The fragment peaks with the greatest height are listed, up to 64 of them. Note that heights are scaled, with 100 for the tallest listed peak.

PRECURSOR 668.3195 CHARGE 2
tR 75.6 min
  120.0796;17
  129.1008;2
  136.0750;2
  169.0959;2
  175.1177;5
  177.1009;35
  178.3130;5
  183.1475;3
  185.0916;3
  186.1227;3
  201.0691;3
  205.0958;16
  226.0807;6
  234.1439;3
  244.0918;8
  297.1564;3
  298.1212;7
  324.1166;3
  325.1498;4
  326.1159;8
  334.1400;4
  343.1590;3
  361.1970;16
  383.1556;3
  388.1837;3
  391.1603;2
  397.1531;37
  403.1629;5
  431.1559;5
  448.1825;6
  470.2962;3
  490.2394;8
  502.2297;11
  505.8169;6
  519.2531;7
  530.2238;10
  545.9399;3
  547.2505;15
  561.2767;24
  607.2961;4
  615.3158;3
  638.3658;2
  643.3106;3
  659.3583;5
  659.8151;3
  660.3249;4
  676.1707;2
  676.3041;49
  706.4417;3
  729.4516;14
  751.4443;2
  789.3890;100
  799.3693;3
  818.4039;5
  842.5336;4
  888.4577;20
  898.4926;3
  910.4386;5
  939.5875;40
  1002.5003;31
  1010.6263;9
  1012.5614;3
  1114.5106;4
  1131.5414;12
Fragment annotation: imm. F at 120.0796; y1 at 175.1177; a2 at 177.1009; b2 at 205.0958; EN-H2O internal at 226.0807; EN internal at 244.0918; ENV-H2O internal at 325.1498; b3 at 334.1400; ENV internal at 343.1590; y2 at 361.1970; FEN internal at 391.1603; b4-NH3 at 431.1559; b4 at 448.1825; y3 at 490.2394; a5 at 519.2531; b5-NH3 at 530.2238; b5 at 547.2505; y4 at 561.2767; b6-NH3 at 643.3106; y5 at 676.3041; y6 at 789.3890; y7 at 888.4577; y8 at 1002.5003; y9-NH3 at 1114.5106; y9 at 1131.5414
Plausible peptides:
  GFENVLDAEWR, probability 0.99
Modified residues: none | Formula: C60H86N16O19 | Monoisotopic mass: 1334.6255 Da | Precursor error: -0.8 ppm | Explained intensity: 64% | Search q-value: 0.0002 | Precursor neutral mass: 1334.624 Da

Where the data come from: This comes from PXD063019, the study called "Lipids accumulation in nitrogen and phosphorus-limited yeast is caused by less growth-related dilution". The study covers Yarrowia lipolytica and Rhodotorula toruloides. Sample details: strain: IFO0880; material: cells; method: label-free data-dependent acquisition, Orbitrap Fusion Lumos. Enzyme: trypsin. Frag. method: HCD.